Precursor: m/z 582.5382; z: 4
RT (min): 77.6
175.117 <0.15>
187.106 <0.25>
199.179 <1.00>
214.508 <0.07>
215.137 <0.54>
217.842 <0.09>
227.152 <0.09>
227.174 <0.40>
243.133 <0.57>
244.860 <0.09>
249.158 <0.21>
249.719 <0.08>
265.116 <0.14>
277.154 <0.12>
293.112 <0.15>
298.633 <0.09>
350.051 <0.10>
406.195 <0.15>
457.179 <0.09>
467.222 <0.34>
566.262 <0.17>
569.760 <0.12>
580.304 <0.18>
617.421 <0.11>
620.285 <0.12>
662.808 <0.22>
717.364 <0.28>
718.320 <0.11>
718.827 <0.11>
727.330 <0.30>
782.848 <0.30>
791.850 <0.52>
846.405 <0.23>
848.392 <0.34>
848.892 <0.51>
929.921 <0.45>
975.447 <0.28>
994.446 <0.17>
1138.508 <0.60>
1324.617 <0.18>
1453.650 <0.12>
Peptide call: LLLEYLEEK(+58.01)YEEHLYER
How sure: 75%
Also possible: something else, probability 25%
Measured neutral mass: 2326.124 Da
Explained peaks: y1 at 175.117; a2 at 199.179; int. LE-CO at 215.137; b2 at 227.174; int. LE at 243.133; int. YL-CO at 249.158; int. EY-CO at 265.116; int. YL at 277.154; int. EY at 293.112; int. LEY at 406.195; y3 at 467.222; y8^2+ at 569.760; y4 at 580.304; y13^3+ at 620.285; y9^2+ at 662.808; y5 at 717.364; y10-H2O^2+ at 718.320; y10-H2O^2+ iso1 at 718.827; y10^2+ at 727.330; y11-H2O^2+ at 782.848; y11^2+ at 791.850; y6 at 846.405; y12^2+ at 848.392; y12^2+ iso1 at 848.892; y13^2+ at 929.921; y7 at 975.447; y14^2+ at 994.446; y8 at 1138.508; y9 at 1324.617; y10 at 1453.650

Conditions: Derived from Mus musculus. The study asks how the Rac-GEF Tiam1 controls neutrophil adhesion, migration and effector responses. Proteins binding nucleotide-free GST-Rac1-G15A were pulled down from fMLP-stimulated wild type and Tiam1 knockout mouse neutrophils and identified by mass spectrometry. Conditions of this sample: material: neutrophils; treatment: fMLP; bait GST-Rac1-G15A; extract: GST-Rac1-G15A pull-down, high-pH reversed-phase fractions. The sample was digested using trypsin. The peptide ions were fragmented by HCD; the mass spectrometer was Orbitrap Fusion Lumos.